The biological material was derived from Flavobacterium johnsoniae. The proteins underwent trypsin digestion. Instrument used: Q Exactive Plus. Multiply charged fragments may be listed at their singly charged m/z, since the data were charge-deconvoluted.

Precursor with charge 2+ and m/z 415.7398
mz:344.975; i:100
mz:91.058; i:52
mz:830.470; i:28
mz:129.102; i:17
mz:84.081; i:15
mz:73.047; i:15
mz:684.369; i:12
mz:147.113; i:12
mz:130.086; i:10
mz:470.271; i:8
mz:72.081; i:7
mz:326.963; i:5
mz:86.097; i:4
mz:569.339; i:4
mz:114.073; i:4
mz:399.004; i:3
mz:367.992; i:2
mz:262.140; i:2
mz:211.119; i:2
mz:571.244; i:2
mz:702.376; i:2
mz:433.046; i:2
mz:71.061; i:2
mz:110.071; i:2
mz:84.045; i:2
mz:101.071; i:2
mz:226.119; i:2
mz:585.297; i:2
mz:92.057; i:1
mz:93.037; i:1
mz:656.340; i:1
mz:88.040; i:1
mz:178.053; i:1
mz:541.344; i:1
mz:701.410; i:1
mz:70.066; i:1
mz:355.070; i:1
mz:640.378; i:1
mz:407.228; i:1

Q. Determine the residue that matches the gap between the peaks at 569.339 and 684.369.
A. The observed gap, 115.030, agrees with the residue mass of aspartate (D), 115.027.

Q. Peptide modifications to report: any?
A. Modifications to report: none.

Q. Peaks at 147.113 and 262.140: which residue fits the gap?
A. Taking the difference yields 115.027, in agreement with aspartate (D), residue mass 115.027.

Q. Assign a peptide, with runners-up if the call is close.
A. ARLEVDK
Confidence: highly likely
Not ruled out: none

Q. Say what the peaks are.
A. 147.113 -> y1, 262.140 -> y2, 470.271 -> b4, 569.339 -> b5, 684.369 -> b6, 129.102 -> y1-H2O, 130.086 -> y1-NH3, 211.119 -> b2-NH3, 541.344 -> a5, 407.228 -> p-NH3^2+, 830.470 -> p, 72.081 -> immonium V, 84.045 -> immonium E-H2O, 84.081 -> immonium K-NH3, 86.097 -> immonium L/I, 88.040 -> immonium D

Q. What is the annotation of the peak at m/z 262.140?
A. The ion observed at m/z 262.140 is y2. It represents the last 2 residues (DK), charge 1+.